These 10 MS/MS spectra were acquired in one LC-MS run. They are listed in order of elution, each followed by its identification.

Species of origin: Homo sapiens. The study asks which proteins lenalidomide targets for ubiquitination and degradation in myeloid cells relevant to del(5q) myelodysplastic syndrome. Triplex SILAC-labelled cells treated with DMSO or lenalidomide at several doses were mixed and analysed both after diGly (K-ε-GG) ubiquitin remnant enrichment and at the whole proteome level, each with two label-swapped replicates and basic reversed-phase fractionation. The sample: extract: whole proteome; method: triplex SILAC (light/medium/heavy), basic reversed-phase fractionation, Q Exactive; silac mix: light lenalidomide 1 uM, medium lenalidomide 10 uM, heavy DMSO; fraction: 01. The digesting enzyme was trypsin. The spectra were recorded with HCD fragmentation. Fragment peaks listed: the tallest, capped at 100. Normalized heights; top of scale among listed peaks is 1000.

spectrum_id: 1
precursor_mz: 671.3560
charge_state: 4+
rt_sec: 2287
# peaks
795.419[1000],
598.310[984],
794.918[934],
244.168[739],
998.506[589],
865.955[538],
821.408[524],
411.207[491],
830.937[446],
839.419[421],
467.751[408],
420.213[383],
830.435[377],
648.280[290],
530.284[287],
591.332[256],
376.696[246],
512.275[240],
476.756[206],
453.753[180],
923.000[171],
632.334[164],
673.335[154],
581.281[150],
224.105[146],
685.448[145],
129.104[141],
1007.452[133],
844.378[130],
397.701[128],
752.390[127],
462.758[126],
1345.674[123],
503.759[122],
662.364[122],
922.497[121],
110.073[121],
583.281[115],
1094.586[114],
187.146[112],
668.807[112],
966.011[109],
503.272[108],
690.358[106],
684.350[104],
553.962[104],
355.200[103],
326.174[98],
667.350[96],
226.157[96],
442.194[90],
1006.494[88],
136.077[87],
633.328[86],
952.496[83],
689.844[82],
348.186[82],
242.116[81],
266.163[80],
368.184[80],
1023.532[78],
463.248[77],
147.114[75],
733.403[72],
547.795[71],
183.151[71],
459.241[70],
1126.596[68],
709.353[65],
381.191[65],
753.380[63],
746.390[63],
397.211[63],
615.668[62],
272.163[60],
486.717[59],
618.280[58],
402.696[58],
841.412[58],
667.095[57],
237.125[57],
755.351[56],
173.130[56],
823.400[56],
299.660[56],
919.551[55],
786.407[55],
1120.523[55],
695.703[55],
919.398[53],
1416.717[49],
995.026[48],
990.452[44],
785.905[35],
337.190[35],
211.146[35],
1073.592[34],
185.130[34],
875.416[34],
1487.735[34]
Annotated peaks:
y1 +K 147.114
y2 +P 244.168
y9 998.506
y10 +K 1126.596
y11 2+ +H 632.334
y12 2+ +D 689.844
y13 2+ +I 746.390
y14 2+ +P 794.918
y14 3+ 530.284
y15 2+ +A 830.435
y15 3+ 553.962
y16 2+ +A 865.955
y17 2+ +L 922.497
y18 2+ +S 966.011
y20 3+ +PG 695.703
b6 598.310
b6 2+ 299.660
b7 2+ +P 348.186
b8 +G 752.390
b8 2+ 376.696
b9 +S 839.419
b9 2+ 420.213
b10 +L 952.496
b10 2+ 476.756
b11 +A 1023.532
b11 2+ 512.275
b12 +A 1094.586
b12 2+ 547.795
y1-H2O 129.104
y2-H2O 226.157
y3-H2O 355.200
y14-H2O 2+ 785.905
y14-NH3 2+ 786.407
b6-NH3 581.281
b8-NH3 2+ 368.184
b9-H2O 821.408
b9-H2O 2+ 411.207
b10-H2O 2+ 467.751
b11-H2O 2+ 503.272
b11-NH3 2+ 503.759
parent-NH3 4+ 667.095
internal PI-CO 183.151
internal LA 185.130
internal PI 211.146
internal PGS-H2O 224.105
internal PGS 242.116
internal HK 266.163
internal SLA 272.163
internal PID 326.174
internal DHK 381.191
internal APID 397.211
internal PIDHK 591.332
imm. H 110.073
parent-NH3 4+ 13C 667.350
y14 2+ 13C 795.419
y15 2+ 13C 830.937
y17 2+ 13C 923.000
Candidates, best first:
* QRAAGNPGSLAAPIDHKPC(cam)SAPLEPK | very high

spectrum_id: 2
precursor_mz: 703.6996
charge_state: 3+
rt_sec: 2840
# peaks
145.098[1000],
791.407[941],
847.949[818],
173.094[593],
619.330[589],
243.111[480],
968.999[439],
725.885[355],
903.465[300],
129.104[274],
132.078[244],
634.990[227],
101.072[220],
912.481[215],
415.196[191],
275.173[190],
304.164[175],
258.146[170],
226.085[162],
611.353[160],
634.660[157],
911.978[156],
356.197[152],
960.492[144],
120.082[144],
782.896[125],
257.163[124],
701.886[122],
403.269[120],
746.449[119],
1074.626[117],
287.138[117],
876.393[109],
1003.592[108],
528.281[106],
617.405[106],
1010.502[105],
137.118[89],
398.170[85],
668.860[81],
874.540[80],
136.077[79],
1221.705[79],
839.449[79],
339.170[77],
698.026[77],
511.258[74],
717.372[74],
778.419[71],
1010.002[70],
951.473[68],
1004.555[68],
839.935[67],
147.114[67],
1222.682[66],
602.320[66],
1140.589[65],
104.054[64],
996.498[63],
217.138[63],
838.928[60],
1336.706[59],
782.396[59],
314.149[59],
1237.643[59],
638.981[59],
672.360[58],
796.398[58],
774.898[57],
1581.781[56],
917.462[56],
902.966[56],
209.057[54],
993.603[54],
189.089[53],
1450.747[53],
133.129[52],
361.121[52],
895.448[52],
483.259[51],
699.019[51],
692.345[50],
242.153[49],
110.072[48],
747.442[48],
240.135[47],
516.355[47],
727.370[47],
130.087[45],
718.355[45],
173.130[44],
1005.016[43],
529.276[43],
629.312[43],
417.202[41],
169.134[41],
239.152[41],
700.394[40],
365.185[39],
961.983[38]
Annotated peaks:
y1 +K 147.114
y2 +Q 275.173
y3 +K 403.269
y4 +L 516.355
y5 +T 617.405
y6 +E 746.449
y7 +K 874.540
y8 +E 1003.592
y9 +A 1074.626
y10 +F 1221.705
y10 2+ 611.353
y11 +D 1336.706
y11 2+ 668.860
y12 +N 1450.747
y12 2+ 725.885
y13 2+ +M 791.407
y14 2+ +L 847.949
y15 2+ +Q 911.978
y16 2+ +N 968.999
b2 +TA 173.094
b3 +N 287.138
b4 +Q 415.196
b5 +L 528.281
y1-H2O 129.104
y1-NH3 130.087
y2-H2O 257.163
y2-NH3 258.146
y12-NH3 2+ 717.372
y13-H2O 2+ 782.396
y13-NH3 2+ 782.896
y15-H2O 2+ 902.966
y15-NH3 2+ 903.465
y16-NH3 2+ 960.492
b4-NH3 398.170
b5-NH3 511.258
a2 145.098
parent-NH3 3+ 698.026
internal QL 242.153
internal NQ 243.111
internal ANQ 314.149
internal NQL 356.197
internal MND 361.121
imm. Q 101.072
imm. M 104.054
imm. F 120.082
y15 2+ 13C 912.481
Candidates, best first:
* TANQLMNDFAEKETLKQK | very high

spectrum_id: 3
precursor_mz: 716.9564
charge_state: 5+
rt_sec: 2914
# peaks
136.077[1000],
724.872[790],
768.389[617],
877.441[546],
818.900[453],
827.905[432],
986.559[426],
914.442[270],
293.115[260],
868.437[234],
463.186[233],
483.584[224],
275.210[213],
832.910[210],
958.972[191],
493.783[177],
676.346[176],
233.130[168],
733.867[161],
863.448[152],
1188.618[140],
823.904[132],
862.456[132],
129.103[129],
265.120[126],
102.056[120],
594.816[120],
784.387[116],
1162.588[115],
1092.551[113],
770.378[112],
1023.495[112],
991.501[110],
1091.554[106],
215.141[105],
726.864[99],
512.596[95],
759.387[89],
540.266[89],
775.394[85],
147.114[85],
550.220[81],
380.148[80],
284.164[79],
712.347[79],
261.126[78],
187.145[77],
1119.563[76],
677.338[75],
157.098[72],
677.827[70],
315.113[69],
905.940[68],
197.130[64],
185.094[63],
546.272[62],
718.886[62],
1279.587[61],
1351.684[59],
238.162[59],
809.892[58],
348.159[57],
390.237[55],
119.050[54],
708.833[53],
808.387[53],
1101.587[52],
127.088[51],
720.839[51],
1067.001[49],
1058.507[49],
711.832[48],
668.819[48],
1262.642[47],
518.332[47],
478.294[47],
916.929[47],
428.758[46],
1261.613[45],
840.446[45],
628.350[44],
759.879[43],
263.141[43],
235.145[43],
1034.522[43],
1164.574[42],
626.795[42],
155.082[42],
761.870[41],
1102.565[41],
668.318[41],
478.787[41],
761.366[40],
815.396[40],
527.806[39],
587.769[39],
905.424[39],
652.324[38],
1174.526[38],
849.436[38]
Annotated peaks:
y1 +K 147.114
y2 +K 275.210
y3 +D 390.237
y4 +K 518.332
y8 986.559
y8 2+ 493.783
y9 +D 1101.587
y10 +S 1188.618
y10 2+ 594.816
y12 2+ +PY 724.872
y12 3+ 483.584
y13 2+ +S 768.389
y13 3+ 512.596
y14 2+ +E 832.910
y15 2+ +Y 914.442
b2 +IT 215.141
b12 1351.684
b12 2+ 676.346
b13 2+ +D 733.867
b14 2+ +T 784.387
b15 2+ +S 827.905
b16 2+ +V 877.441
b17 2+ +Y 958.972
b18 2+ +E 1023.495
y1-H2O 129.103
y13-H2O 2+ 759.387
y13-NH3 2+ 759.879
y14-H2O 2+ 823.904
b2-H2O 197.130
b3-H2O 284.164
b15-H2O 2+ 818.900
b16-H2O 2+ 868.437
b19-NH3 2+ 1058.507
a2 187.145
internal SP-CO 157.098
internal SP 185.094
internal PY-CO 233.130
internal VY-CO 235.145
internal PY 261.126
internal VY 263.141
internal YE-CO 265.120
internal YE 293.115
internal SPY 348.159
internal YES 380.148
internal PYSD 463.186
imm. E 102.056
imm. Y 136.077
Candidates, best first:
* ITSPDKPRPMPMDTSVYESPYSDPEELKDKK | very high

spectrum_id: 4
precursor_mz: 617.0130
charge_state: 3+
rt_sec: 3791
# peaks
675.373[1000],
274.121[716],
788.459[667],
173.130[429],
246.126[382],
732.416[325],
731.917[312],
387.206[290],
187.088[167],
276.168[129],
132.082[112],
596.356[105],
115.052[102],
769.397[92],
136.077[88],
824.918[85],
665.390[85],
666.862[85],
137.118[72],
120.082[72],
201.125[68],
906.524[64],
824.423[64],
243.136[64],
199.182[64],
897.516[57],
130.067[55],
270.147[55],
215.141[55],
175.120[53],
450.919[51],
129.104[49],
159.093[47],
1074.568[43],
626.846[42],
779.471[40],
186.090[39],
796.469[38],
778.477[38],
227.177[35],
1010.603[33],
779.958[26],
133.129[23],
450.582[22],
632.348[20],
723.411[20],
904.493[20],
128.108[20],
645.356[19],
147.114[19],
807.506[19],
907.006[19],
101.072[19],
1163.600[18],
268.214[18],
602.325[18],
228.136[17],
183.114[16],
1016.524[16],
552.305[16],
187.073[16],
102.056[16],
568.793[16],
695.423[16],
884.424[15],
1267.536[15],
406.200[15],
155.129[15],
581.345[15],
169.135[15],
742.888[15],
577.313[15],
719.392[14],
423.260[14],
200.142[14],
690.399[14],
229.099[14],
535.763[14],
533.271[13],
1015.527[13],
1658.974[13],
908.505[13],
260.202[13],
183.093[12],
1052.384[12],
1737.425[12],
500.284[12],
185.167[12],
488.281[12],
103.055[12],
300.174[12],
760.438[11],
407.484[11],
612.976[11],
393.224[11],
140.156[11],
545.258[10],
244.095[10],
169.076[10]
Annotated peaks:
y1 +R 175.120
y2 +T 276.168
y4 +QE 533.271
y5 +V 632.348
y6 +H 769.397
y7 +D 884.424
y9 2+ +IR 577.313
y10 2+ +V 626.846
y11 2+ +P 675.373
y12 2+ +L 731.917
y12 3+ 488.281
y13 2+ +L 788.459
b2 +SW 274.121
b3 +L 387.206
y9-NH3 2+ 568.793
y11-NH3 2+ 666.862
a2 246.126
internal LL-CO 199.182
internal VQ-CO 200.142
internal LL 227.177
internal VQ 228.136
internal WL 300.174
internal PVIRD 581.345
imm. Q 101.072
imm. E 102.056
imm. W 159.093
y12 2+ 13C 732.416
Candidates, best first:
* SWLLPVIRDHVQETR | very high

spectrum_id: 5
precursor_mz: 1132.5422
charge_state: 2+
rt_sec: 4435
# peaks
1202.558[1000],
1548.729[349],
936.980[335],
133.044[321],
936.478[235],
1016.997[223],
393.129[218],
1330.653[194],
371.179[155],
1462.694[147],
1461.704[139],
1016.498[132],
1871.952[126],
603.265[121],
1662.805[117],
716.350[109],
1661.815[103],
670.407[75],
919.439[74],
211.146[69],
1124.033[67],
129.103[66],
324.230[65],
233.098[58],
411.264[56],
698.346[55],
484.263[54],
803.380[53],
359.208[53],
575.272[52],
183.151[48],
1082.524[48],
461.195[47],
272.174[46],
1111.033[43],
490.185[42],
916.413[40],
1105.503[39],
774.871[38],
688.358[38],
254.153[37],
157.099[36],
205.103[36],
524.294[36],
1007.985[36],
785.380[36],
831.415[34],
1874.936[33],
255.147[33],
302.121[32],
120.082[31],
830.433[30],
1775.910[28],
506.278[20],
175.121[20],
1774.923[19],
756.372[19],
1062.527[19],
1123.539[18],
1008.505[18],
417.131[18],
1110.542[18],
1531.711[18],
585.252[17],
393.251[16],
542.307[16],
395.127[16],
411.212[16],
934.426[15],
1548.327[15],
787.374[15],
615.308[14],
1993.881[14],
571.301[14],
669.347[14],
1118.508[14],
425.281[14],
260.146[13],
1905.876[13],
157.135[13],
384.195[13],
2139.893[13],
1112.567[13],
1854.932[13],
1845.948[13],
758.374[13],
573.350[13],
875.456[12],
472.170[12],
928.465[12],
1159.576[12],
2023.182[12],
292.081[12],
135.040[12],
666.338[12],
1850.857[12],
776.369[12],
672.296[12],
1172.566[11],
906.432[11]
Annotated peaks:
y1 +R 175.121
y2 +P 272.174
y3 +S 359.208
y4 +F 506.278
y5 +Y 669.347
y6 +S 756.372
y7 +Y 919.439
y9 +GE 1105.503
y10 +P 1202.558
y11 +K 1330.653
y12 +M 1461.704
y13 +S 1548.729
y13 2+ 774.871
y14 +L 1661.815
y14 2+ 831.415
y15 +L 1774.923
y16 +P 1871.952
y16 2+ 936.478
y17 2+ +C(cam) 1016.498
b2 +TM 233.098
b3 +C(cam) 393.129
b4 +P 490.185
b5 +L 603.265
b6 +L 716.350
b7 +S 803.380
b8 +M 934.426
b9 +K 1062.527
b10 +P 1159.576
b16 1905.876
y2-NH3 255.147
y13-NH3 1531.711
y16-NH3 1854.932
y17-NH3 2+ 1007.985
b4-H2O 472.170
b5-H2O 585.252
b6-H2O 698.346
b7-H2O 785.380
b8-H2O 916.413
a2 205.103
a5 575.272
a6 688.358
a8 906.432
parent-H2O 2+ 1123.539
parent-NH3 2+ 1124.033
internal PL-CO 183.151
internal PL 211.146
internal MK 260.146
internal MC(cam) 292.081
internal PLL 324.230
internal C(cam)PL 371.179
internal PLLS 411.264
internal C(cam)PLL 484.263
internal PLLSM 542.307
imm. F 120.082
imm. C(cam) 133.044
y16 2+ 13C 936.980
y17 2+ 13C 1016.997
y14 13C 1662.805
Candidates, best first:
* TMC(cam)PLLSMKPGEYSYFSPR | very high

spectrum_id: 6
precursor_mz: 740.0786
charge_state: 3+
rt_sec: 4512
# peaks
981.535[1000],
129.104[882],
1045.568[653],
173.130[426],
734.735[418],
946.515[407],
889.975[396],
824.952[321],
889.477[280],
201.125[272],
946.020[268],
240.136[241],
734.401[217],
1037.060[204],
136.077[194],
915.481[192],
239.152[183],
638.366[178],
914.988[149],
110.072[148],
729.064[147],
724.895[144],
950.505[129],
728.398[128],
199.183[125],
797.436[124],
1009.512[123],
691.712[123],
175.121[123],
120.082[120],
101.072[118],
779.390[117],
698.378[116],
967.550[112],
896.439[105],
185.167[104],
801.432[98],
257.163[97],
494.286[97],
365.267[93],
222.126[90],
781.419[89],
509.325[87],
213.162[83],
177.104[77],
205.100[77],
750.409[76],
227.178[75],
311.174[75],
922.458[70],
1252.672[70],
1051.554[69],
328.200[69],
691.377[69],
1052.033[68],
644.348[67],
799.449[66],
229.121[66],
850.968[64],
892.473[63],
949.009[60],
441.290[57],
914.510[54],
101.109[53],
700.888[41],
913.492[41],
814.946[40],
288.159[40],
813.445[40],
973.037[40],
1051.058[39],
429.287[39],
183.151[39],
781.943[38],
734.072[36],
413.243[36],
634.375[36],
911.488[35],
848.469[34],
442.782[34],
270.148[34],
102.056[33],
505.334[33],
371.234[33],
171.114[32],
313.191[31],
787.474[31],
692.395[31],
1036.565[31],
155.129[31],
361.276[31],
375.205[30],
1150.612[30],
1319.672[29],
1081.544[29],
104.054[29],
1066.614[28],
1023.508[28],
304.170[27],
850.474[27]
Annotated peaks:
y1 +R 175.121
y6 779.390
y7 +L 892.473
y12 2+ 724.895
y14 2+ +SI 824.952
y15 2+ +E 889.477
y16 2+ +L 946.020
y17 2+ +A 981.535
y18 2+ +Q 1045.568
b2 +KQ 257.163
b3 +A 328.200
b4 +L 441.290
y17-NH3 2+ 973.037
y18-H2O 2+ 1036.565
y18-NH3 2+ 1037.060
b2-H2O 239.152
b2-NH3 240.136
b3-NH3 311.174
a1 101.109
parent-H2O 3+ 734.072
parent-NH3 3+ 734.401
internal QAL 313.191
imm. Q 101.072
imm. E 102.056
imm. F 120.082
parent-NH3 3+ 13C 734.735
y15 2+ 13C 889.975
y16 2+ 13C 946.515
Candidates, best first:
* KQALESILASERLPFSC(cam)LR | very high

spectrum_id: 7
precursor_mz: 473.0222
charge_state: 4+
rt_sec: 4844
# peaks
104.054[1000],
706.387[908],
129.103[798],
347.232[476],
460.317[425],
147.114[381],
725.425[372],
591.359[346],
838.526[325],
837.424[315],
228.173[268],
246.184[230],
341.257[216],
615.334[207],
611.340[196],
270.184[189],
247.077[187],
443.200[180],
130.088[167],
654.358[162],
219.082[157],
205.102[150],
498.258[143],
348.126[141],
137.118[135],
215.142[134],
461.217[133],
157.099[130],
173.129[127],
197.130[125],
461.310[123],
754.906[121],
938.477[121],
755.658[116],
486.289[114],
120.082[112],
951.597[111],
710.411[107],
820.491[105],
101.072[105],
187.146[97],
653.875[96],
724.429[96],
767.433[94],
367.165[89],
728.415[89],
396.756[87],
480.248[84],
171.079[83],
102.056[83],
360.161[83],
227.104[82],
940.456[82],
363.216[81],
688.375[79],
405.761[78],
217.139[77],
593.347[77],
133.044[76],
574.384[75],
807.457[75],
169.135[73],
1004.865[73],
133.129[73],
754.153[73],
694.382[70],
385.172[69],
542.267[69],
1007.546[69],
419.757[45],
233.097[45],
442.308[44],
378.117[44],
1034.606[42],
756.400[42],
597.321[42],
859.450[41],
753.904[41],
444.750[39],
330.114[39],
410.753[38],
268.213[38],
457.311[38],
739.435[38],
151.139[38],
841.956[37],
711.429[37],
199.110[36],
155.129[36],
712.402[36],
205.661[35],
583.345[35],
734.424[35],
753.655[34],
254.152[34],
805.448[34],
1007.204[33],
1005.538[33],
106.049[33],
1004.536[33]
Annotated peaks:
y1 +K 147.114
y2 +V 246.184
y3 +T 347.232
y4 +L 460.317
y5 +M 591.359
y6 +D 706.387
y7 +M 837.424
y8 +T 938.477
b2 +VK 228.173
b3 +I 341.257
b7 725.425
b7 2+ 363.216
b8 2+ +I 419.757
b9 +L 951.597
y1-H2O 129.103
y1-NH3 130.088
y4-H2O 442.308
y6-H2O 688.375
b8-H2O 2+ 410.753
b11-H2O 2+ 583.345
internal TI-CO 187.146
internal TI-H2O 197.130
internal PE-CO 199.110
internal TM-CO 205.102
internal TI 215.142
internal MD-CO 219.082
internal PE 227.104
internal TM 233.097
internal MD 247.077
internal TMD-H2O 330.114
internal TMD 348.126
internal DML 360.161
internal MDM 378.117
internal PEGT 385.172
internal PEGTI 498.258
imm. E 102.056
imm. M 104.054
Candidates, best first:
* VKIPEGTILTMDMLTVK | very high

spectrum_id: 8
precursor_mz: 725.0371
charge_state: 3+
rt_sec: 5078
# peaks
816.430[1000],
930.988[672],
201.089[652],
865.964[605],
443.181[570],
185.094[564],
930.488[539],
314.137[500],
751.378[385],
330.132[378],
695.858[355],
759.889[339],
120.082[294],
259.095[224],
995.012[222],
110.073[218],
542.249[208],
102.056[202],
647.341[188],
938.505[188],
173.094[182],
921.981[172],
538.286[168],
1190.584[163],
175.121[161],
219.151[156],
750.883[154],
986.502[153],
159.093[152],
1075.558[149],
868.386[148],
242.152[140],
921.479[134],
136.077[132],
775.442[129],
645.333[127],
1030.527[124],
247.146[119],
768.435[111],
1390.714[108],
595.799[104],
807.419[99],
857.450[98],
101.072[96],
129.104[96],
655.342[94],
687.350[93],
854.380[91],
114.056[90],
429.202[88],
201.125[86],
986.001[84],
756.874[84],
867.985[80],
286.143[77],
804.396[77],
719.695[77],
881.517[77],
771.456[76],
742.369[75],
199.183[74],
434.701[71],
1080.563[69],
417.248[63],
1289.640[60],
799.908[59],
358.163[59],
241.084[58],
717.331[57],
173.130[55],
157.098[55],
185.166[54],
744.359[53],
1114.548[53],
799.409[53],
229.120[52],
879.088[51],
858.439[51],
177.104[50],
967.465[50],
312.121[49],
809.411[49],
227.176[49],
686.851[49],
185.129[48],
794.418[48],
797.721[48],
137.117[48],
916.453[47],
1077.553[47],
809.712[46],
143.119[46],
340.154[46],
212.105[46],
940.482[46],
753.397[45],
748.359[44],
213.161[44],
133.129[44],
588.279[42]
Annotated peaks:
y1 +R 175.121
y3 +IE 417.248
y5 +TE 647.341
y6 +K 775.442
y7 +Y 938.505
y8 +H 1075.558
y8 2+ 538.286
y9 +D 1190.584
y9 2+ 595.799
y10 2+ +V 645.333
y11 +T 1390.714
y11 2+ 695.858
y12 2+ +Q 759.889
y13 2+ +L 816.430
y14 2+ +V 865.964
y15 2+ +E 930.488
y16 2+ +E 995.012
y17 2+ +A 1030.527
b1 +(ac)-A 114.056
b2 +A 185.094
b3 +E 314.137
b4 +E 443.181
b5 +V 542.249
b6 +L 655.342
y7-NH3 921.479
y11-H2O 2+ 686.851
y11-NH3 2+ 687.350
y12-H2O 2+ 750.883
y12-NH3 2+ 751.378
y13-H2O 2+ 807.419
y14-NH3 2+ 857.450
y15-NH3 2+ 921.981
y16-H2O 2+ 986.001
y16-NH3 2+ 986.502
a2 157.098
a3 286.143
internal AE-CO 173.094
internal TV-CO 173.130
internal VL-CO 185.166
internal AE 201.089
internal TV 201.125
internal VL 213.161
internal EV 229.120
internal EE-H2O 241.084
internal LQ 242.152
internal EE 259.095
internal AEE-H2O 312.121
internal AEE 330.132
internal EEV-H2O 340.154
internal EEV 358.163
internal AEEV 429.202
imm. Q 101.072
imm. E 102.056
imm. H 110.073
imm. Y 136.077
y15 2+ 13C 930.988
Candidates, best first:
* (ac)-AAEEVLQTVDHYKTEIER | very high

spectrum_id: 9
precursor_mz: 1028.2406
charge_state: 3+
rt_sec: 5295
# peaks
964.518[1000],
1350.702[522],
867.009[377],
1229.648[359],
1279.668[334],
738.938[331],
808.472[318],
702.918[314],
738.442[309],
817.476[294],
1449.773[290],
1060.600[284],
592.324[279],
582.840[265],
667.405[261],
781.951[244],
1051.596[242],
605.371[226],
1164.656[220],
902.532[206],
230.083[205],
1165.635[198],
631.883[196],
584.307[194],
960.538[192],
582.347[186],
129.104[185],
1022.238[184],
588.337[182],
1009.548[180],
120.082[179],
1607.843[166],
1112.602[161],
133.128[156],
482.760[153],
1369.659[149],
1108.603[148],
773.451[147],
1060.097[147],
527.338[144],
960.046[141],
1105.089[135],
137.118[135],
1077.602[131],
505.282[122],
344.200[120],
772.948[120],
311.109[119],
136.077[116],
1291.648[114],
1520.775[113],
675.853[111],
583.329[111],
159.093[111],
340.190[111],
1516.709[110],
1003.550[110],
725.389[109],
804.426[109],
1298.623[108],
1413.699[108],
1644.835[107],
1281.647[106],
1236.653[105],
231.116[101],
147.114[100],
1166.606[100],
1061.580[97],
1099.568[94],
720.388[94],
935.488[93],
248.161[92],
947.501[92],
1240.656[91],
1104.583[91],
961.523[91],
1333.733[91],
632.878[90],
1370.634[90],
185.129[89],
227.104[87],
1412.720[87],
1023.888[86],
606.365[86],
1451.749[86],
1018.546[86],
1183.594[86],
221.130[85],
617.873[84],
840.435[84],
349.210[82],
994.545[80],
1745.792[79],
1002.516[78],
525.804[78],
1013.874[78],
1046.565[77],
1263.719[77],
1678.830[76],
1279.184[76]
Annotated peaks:
y1 +K 147.114
y2 +T 248.161
y3 +T 349.210
y5 +KQ 605.371
y6 +D 720.388
y8 +PF 964.518
y8 2+ 482.760
y9 +L 1077.602
y10 +S 1164.656
y11 +D 1279.668
y12 +A 1350.702
y12 2+ 675.853
y13 +V 1449.773
y13 2+ 725.389
y15 +SA 1607.843
y15 2+ 804.426
b4 527.338
b9 2+ 525.804
b10 2+ +L 582.347
b11 2+ +V 631.883
b12 2+ +A 667.405
b13 2+ +A 702.918
b14 2+ +A 738.442
b15 2+ +S 781.951
b16 2+ +A 817.476
b17 2+ +V 867.009
b18 2+ +A 902.532
b19 2+ +D 960.046
b20 2+ +S 1003.550
b21 2+ +L 1060.097
y1-H2O 129.104
y5-NH3 588.337
y8-NH3 947.501
b5-H2O 606.365
b15-H2O 2+ 772.948
b15-NH3 2+ 773.451
b16-H2O 2+ 808.472
b20-H2O 2+ 994.545
b21-NH3 2+ 1051.596
parent-H2O 3+ 1022.238
internal EP 227.104
internal IEP 340.190
imm. F 120.082
b14 2+ 13C 738.938
b21 2+ 13C 1060.600
Candidates, best first:
* KRIEPLSPELVAAASAVADSLPFDKQTTK | very high

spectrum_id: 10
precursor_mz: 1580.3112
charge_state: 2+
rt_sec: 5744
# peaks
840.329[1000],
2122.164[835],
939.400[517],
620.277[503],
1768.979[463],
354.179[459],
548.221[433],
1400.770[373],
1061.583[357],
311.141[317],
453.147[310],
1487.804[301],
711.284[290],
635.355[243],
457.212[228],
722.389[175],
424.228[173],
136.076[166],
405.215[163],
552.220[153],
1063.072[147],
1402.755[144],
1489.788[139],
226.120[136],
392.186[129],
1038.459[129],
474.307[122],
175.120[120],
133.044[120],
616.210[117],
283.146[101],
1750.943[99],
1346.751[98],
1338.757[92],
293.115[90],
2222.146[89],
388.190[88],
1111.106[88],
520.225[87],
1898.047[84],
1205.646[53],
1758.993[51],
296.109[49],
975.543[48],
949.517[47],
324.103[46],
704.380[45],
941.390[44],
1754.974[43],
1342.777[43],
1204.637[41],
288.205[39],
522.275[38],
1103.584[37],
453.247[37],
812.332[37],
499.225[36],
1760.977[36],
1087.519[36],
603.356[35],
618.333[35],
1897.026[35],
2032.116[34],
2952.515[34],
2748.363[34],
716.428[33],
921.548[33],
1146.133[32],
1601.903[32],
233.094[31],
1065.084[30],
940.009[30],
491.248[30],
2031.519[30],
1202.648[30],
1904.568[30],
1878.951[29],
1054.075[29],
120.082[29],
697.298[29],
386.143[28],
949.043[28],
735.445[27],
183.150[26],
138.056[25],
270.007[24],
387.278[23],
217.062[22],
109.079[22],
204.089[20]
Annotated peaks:
y1 +R 175.120
y2 +L 288.205
y3 +V 387.278
y4 +S 474.307
y5 +E 603.356
y6 +L 716.428
y8 +C(cam)V 975.543
y9 +Q 1103.584
y10 +T 1204.637
y12 +PV 1400.770
y13 +S 1487.804
y16 +PAL 1768.979
y17 +Q 1897.026
y19 +PQ 2122.164
y19 2+ 1061.583
y20 2+ +V 1111.106
b3 +(pyro)-QLY 388.190
b4 +C(cam) 548.221
b5 +Y 711.284
b6 +E 840.329
b7 +V 939.400
b8 +V 1038.459
y16-H2O 1750.943
y17-H2O 2+ 940.009
a4 520.225
a6 812.332
internal PQ 226.120
internal YE 293.115
internal YC(cam)-CO 296.109
internal YC(cam) 324.103
internal PQQ 354.179
internal YEV 392.186
internal C(cam)YE 453.147
internal VPQQ 453.247
internal C(cam)YEV 552.220
internal YC(cam)YE 616.210
internal PQQPAL 635.355
imm. C(cam) 133.044
imm. Y 136.076
y10 13C 1205.646
Candidates, best first:
* (pyro)-QLYC(cam)YEVVPQQPALSPVTQC(cam)VLESVLR | very high